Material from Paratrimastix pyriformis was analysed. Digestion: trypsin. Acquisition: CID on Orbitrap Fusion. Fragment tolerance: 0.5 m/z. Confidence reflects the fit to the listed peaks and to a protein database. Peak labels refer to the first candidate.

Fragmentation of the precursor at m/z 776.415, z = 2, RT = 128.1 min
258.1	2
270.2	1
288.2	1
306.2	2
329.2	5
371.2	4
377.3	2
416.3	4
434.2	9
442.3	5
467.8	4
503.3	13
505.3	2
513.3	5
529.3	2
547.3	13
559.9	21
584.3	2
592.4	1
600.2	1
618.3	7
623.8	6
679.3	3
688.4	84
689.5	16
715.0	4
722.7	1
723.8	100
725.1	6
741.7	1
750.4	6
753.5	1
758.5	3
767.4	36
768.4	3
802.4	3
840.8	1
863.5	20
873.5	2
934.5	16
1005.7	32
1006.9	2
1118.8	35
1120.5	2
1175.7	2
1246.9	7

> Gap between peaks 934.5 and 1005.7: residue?
Between the peaks lies a gap of 71.2, matching alanine (A), for which the residue mass is 71.0.

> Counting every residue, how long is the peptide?
Residues: 13.

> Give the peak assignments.
precursor-H2O^2+ (767.4); b(9) (1118.8); b(8) (1005.7); b(6) (863.5); b(7) (934.5); y(5) (547.3); y(4) (434.2); y(6) (618.3); b(10) (1246.9); b(5) (750.4); y(4)-H2O (416.3); y(8) (802.4); b(4) (679.3); y(3) (306.2); y(5)-H2O (529.3); b(2) (505.3)

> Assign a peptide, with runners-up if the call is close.
- [+229.1629]-FQSSAIAALQEAS (99%)

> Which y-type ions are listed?
y3, y4, y5, y6 and y8.